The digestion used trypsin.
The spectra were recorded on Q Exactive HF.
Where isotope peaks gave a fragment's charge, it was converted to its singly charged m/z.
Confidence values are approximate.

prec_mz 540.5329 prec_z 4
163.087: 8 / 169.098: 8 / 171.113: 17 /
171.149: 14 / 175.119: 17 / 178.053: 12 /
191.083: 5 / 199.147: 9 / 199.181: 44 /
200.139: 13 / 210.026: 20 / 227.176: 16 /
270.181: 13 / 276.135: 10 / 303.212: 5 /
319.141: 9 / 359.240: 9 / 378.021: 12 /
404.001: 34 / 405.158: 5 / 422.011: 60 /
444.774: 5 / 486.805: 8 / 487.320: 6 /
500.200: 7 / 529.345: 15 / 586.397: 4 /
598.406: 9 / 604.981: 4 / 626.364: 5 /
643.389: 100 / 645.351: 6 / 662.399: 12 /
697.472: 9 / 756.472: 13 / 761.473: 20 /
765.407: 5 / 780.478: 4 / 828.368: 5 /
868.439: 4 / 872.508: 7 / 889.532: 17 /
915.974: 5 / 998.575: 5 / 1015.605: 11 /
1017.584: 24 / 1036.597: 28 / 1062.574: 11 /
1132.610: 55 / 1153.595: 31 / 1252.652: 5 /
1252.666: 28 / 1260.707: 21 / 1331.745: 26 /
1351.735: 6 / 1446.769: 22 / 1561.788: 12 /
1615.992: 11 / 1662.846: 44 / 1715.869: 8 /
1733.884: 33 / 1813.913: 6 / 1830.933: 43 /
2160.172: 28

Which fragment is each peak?
175.12 [y1], 444.77 [y7²⁺], 500.20 [int. PATDD], 645.35 [y5-NH3], 828.37 [b8], 915.97 [y16²⁺], 1017.58 [y8], 1132.61 [y9], 1260.71 [y10], 1331.75 [y11], 1446.77 [y12], 1561.79 [y13], 1662.85 [y14], 1715.87 [y15-H2O], 1733.88 [y15], 1813.91 [y16-NH3], 1830.93 [y16]

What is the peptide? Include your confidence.
[Acetyl]-SAKPATDDAKDELLSPFRR
Probability: 0.99

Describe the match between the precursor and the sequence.
Compared with the calculated m/z (540.5327), the error amounts to +0.3 ppm.

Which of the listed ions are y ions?
y1, y7, y8, y9, y10, y11, y12, y13, y14, y15 and y16.

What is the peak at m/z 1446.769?
The ion y12 gives the peak at m/z 1446.769; it corresponds to the last 12 residues (DAKDELLSPFRR), charge 1+.